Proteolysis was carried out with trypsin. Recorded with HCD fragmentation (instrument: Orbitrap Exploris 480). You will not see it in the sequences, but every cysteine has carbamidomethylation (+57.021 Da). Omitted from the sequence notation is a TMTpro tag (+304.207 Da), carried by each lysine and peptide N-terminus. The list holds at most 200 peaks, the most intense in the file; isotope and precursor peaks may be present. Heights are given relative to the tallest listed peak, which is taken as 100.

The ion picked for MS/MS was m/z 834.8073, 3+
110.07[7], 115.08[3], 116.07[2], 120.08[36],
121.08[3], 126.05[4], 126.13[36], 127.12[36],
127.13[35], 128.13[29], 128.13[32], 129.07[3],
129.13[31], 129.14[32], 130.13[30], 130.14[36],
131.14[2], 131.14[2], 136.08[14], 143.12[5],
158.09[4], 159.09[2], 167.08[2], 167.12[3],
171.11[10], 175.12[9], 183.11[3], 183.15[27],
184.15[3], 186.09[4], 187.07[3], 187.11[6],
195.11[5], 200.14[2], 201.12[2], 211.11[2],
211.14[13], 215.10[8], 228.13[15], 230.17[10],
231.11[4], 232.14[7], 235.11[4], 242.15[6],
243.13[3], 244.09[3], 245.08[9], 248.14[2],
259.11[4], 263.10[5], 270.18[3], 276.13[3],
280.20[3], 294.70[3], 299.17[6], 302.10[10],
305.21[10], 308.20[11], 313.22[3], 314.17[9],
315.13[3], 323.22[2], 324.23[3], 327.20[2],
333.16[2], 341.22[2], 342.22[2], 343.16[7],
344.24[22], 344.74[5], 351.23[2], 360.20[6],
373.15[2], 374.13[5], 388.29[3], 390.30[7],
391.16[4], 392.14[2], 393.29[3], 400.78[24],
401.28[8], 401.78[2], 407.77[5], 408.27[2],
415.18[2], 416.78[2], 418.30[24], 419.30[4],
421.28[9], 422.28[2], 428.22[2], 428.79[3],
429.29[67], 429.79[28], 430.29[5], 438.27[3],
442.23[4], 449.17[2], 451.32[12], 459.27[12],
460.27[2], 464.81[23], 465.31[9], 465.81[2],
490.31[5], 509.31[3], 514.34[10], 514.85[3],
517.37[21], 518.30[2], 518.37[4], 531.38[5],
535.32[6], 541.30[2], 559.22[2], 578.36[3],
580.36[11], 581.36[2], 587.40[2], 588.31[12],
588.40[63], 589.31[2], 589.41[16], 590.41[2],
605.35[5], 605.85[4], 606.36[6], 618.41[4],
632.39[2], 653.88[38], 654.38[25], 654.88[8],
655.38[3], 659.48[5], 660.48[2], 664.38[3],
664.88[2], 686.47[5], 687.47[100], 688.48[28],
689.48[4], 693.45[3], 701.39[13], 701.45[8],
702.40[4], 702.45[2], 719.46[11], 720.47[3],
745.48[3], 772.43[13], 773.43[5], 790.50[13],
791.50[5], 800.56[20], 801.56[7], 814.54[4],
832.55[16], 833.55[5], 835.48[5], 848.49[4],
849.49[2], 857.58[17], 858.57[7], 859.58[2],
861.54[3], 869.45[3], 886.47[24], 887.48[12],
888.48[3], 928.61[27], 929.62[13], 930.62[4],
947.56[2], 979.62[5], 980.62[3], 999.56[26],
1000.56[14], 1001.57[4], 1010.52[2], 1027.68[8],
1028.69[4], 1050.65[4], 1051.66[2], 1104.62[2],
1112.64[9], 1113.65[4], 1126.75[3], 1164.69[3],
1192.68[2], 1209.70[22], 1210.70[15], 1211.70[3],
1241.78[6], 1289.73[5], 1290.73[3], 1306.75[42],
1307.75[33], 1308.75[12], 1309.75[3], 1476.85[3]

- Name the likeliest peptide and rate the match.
  LLSTLFANYAGADAPIEK
ID confidence: very high

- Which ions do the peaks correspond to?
  120.08 Imm-F; 121.08 Imm-F iso1; 126.13 reporter; 127.12 reporter; 127.13 reporter; 128.13 reporter; 128.13 reporter; 129.13 reporter; 129.14 reporter; 130.13 reporter; 130.14 reporter; 131.14 reporter; 131.14 reporter; 136.08 Imm-Y; 305.21 cleaved tag; 390.30 a1; 418.30 b1; 419.30 b1 iso1; 451.32 y1; 531.38 b2; 580.36 y2; 581.36 y2 iso1; 618.41 b3; 693.45 y3; 701.45 b4-18; 702.45 b4-18 iso1; 719.46 b4; 720.47 b4 iso1; 790.50 y4; 791.50 y4 iso1; 814.54 b5-18; 832.55 b5; 833.55 b5 iso1; 861.54 y5; 979.62 b6; 980.62 b6 iso1; 1050.65 b7; 1051.66 b7 iso1; 1104.62 y8; 1164.69 b8
Likely co-fragmented peptide: IVAVIGAVVDVQFDEGLPPILNALEVQGR, charge 4, m/z 834.73; its peaks: 175.12 y1; 232.14 y2; 360.20 y3; 459.27 y4; 517.37 b2; 588.31 y5; 588.40 b3; 687.47 b4; 701.39 y6; 772.43 y7; 800.56 b5; 857.58 b6; 886.47 y8; 928.61 b7; 999.56 y9; 1027.68 b8; 1112.64 y10; 1126.75 b9; 1209.70 y11; 1241.78 b10; 1306.75 y12; 1476.85 y14